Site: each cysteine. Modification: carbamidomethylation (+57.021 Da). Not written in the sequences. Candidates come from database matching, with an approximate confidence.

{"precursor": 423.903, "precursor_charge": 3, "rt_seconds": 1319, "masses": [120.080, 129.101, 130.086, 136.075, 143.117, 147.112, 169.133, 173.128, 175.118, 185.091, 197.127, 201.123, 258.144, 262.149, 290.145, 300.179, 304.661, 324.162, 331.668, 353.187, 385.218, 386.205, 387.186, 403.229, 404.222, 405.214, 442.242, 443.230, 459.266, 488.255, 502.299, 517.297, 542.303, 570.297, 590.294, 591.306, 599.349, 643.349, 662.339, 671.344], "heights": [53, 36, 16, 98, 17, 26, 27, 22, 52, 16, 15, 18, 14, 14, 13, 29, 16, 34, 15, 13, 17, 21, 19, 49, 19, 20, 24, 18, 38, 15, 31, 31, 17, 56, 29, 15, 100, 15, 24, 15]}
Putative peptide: RLDGQTPVLDR (prob. 0.99)
PTMs: none
Chemical formula: C53H92N18O18
Intensity explained: 39%
Backbone bonds with an ion: 8 of 10
Order not shown by the fragments: R1-D3
Peak labels:
175.118: y1
290.145: y2
300.179: y5++
385.218: b3
386.205: y3-NH3
403.229: y3
442.242: b4
502.299: y4
542.303: a5
570.297: b5
599.349: y5
643.349: a6
671.344: b6

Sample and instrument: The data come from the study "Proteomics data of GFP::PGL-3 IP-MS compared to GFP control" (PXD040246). Sample species: Caenorhabditis elegans. Conditions of this sample: material: embryos; treatment: heat stress (26 °C); extract: GFP-Trap immunoprecipitation. Proteins were subjected to digestion with trypsin. Instrument: Orbitrap Exploris 480, HCD.